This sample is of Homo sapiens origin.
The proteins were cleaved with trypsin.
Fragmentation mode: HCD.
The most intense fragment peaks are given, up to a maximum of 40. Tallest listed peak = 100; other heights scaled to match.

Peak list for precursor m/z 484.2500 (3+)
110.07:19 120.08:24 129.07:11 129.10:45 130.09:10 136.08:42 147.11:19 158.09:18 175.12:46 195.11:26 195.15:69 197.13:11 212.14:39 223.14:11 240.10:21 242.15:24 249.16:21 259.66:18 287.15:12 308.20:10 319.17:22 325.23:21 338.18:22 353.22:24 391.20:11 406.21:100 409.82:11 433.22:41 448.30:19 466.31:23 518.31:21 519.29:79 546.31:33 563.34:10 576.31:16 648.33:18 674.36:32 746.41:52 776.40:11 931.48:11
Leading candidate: FREIQQ(deam)ELSSGR, 50% or FREIQ(deam)QELSSGR, 25% or FREIQQELSSGR selected as M+1, 20%
Protein match: Protein SON (SON, P18583) | Observed mass: 1449.728 Da
Matched peaks (best match): 120.08 -> Imm-F, 158.09 -> y1-NH3, 175.12 -> y1, 287.15 -> b2-NH3, 319.17 -> y3, 406.21 -> y4, 433.22 -> b3, 518.31 -> a4, 519.29 -> y5, 546.31 -> b4, 648.33 -> y6, 674.36 -> b5